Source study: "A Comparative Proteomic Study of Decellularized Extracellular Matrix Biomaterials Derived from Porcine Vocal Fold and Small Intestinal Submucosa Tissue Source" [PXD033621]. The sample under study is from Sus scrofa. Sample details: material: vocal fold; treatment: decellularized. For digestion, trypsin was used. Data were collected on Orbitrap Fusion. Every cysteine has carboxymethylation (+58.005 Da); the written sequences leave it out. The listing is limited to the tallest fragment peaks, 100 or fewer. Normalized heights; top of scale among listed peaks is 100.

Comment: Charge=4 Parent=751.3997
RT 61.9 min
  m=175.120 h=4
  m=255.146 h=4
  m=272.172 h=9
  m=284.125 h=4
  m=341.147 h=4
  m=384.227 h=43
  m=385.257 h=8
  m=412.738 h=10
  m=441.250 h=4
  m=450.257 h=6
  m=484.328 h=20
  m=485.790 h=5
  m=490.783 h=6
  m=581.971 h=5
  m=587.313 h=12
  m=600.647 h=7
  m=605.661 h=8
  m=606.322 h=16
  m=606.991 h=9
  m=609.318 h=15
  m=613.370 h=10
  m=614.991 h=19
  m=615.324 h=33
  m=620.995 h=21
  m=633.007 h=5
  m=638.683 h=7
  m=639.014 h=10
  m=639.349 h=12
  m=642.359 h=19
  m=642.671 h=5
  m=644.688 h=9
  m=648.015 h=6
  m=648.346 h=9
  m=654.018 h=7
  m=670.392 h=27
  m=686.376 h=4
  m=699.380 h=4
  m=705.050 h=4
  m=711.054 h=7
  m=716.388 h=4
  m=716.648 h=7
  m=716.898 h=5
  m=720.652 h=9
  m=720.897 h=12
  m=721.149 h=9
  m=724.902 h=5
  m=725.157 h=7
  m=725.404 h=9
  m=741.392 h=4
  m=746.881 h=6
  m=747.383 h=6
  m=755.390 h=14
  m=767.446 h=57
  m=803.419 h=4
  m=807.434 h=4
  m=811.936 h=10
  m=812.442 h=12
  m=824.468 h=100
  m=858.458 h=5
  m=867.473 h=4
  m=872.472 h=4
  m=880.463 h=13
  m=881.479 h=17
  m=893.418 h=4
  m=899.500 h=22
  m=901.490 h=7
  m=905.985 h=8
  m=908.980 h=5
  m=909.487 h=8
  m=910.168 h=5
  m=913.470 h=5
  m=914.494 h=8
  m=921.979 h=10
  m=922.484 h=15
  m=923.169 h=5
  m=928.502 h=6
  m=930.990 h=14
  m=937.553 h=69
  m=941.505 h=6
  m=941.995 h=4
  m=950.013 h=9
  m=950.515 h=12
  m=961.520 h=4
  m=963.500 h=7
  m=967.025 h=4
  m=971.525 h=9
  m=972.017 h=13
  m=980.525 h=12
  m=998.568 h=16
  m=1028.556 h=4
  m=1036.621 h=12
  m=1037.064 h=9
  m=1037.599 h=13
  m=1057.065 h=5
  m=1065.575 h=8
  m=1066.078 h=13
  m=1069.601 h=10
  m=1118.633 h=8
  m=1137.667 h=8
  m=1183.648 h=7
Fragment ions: -
Top hit: not identified
Neutral mass: 3001.570 Da